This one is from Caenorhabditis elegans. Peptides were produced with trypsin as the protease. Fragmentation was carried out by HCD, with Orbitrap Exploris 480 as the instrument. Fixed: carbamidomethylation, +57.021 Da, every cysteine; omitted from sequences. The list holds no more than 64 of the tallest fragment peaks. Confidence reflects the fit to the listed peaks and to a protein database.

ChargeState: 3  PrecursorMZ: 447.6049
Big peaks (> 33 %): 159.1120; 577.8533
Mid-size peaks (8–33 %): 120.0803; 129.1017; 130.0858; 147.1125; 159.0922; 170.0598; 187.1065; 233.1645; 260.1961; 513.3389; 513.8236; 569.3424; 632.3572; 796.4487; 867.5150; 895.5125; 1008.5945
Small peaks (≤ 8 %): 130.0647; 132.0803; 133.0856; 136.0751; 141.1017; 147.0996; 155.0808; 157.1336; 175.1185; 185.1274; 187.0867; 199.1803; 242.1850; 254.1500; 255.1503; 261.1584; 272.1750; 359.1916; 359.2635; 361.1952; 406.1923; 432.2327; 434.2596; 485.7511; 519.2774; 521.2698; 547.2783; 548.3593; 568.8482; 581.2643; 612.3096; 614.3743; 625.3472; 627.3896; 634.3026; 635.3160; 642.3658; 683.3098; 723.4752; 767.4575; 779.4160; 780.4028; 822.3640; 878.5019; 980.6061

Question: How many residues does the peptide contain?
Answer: A total of 12 residues.

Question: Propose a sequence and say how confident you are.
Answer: SVQFRPLPGVLK
Chance of being right: 0.99

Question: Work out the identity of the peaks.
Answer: imm(F) (120.0803); y1-H2O+ (129.1017); y1-NH3+ (130.0858); y1+ (147.1125); int(PG) (155.0808); a2+ (159.1120); b2+ (187.1065); y2-H2O+ (242.1850); int(PGV) (254.1500); y2+ (260.1961); y3+ (359.2635); int(QFR) (432.2327); y5+ (513.3389); y9++ (513.8236); y10-NH3++ (569.3424); y10++ (577.8533); y11++ (627.3896); y7+ (723.4752)

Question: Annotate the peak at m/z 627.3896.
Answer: The ion y11++ gives the peak at m/z 627.3896; it corresponds to the last 11 residues (VQFRPLPGVLK), charge 2+.

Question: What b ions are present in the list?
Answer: b2.